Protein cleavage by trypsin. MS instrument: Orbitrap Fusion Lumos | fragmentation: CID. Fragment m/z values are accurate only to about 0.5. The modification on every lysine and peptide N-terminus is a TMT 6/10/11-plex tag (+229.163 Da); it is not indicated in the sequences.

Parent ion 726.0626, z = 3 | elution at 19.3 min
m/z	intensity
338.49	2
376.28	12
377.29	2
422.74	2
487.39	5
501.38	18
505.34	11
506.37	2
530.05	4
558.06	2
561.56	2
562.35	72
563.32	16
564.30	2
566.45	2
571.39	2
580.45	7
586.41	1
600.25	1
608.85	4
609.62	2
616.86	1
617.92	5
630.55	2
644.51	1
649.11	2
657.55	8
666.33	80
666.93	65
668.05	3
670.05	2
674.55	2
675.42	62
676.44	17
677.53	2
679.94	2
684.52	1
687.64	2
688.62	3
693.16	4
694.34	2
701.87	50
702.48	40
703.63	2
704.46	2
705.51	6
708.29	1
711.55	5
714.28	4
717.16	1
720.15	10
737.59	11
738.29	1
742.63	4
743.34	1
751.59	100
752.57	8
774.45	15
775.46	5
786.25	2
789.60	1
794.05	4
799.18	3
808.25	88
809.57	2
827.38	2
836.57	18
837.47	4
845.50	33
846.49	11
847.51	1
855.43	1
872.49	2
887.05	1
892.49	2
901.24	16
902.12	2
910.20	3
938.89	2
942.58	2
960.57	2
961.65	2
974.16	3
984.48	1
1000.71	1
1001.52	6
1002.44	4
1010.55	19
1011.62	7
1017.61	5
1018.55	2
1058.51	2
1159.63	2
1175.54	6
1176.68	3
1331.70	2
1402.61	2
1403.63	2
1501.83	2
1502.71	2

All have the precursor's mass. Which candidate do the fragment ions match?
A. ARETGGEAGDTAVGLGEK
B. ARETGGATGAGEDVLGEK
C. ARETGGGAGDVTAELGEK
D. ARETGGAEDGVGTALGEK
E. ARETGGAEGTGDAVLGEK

Choice E, ARETGGAEGTGDAVLGEK. The number of matched b and y ions is 21 for A, 22 for B, 15 for C, 20 for D and 32 for E.

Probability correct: 99%
Explained peaks:
  376.28 y1
  505.34 y2
  562.35 y3
  675.42 y4
  774.45 y5
  845.50 y6
  960.57 y7
  1017.61 y8
  1175.54 y10
  872.49 b7
  1001.52 b8
  501.38 b8^2+
  1058.51 b9
  1159.63 b10
  580.45 b10^2+
  608.85 b11^2+
  1331.70 b12
  666.33 b12^2+
  1402.61 b13
  701.87 b13^2+
  1501.83 b14
  751.59 b14^2+
  808.25 b15^2+
  836.57 b16^2+
  901.24 b17^2+
  487.39 y2-H2O
  571.39 b10-H2O^2+
  720.15 precursor-H2O^3+
  377.29 y1 iso1
  506.37 y2 iso1
  563.32 y3 iso1
  676.44 y4 iso1
  775.46 y5 iso1
  846.49 y6 iso1
  1002.44 b8 iso1
  1018.55 y8 iso1
  1176.68 y10 iso1
  1403.63 b13 iso1
  1502.71 b14 iso1